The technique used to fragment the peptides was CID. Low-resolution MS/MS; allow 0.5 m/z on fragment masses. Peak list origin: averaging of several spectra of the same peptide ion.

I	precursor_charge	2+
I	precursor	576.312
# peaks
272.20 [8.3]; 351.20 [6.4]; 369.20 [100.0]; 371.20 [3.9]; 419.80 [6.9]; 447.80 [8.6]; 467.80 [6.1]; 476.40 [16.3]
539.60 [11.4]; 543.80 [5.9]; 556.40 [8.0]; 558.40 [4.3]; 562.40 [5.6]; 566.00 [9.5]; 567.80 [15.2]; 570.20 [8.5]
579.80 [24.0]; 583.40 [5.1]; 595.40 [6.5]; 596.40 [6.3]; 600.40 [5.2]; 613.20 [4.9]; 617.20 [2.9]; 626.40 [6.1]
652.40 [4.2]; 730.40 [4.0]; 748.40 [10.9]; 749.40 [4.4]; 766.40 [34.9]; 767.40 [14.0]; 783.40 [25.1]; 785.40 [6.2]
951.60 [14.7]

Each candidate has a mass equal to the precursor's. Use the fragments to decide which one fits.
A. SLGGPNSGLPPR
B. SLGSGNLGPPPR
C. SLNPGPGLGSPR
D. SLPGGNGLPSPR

SLGGPNSGLPPR, choice A.

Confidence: high, 99%
Annotation: 369.20 = y3; 766.40 = b9-NH3; 783.40 = b9; 476.40 = y10++; 951.60 = y10; 767.40 = b9-NH3 isotope; 447.80 = y9++; 272.20 = y2; 595.40 = b7-H2O; 351.20 = y3-H2O; 626.40 = y6; 613.20 = b7; 652.40 = b8-H2O